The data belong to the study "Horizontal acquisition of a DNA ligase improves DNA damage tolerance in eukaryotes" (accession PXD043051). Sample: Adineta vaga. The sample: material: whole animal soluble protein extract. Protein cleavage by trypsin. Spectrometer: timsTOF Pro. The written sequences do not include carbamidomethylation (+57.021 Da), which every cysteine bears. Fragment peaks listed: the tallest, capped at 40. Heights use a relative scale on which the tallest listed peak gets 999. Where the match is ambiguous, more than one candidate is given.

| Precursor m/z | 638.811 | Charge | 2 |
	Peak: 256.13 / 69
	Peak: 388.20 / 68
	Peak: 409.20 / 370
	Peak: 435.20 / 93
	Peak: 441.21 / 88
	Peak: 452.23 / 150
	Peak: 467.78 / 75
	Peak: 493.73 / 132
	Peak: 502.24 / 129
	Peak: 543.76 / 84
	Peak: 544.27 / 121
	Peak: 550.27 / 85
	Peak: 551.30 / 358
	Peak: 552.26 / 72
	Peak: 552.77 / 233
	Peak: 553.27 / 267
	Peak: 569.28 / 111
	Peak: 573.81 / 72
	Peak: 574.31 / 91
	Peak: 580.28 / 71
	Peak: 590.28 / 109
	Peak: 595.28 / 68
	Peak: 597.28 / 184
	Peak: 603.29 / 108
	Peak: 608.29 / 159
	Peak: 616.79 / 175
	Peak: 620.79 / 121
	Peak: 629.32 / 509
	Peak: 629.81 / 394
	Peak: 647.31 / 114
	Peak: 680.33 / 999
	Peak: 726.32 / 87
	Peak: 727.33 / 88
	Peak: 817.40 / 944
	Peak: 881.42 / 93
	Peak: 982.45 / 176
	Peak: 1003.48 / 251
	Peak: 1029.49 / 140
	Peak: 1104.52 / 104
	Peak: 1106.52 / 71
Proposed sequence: none found
Precursor neutral mass: 1275.607 Da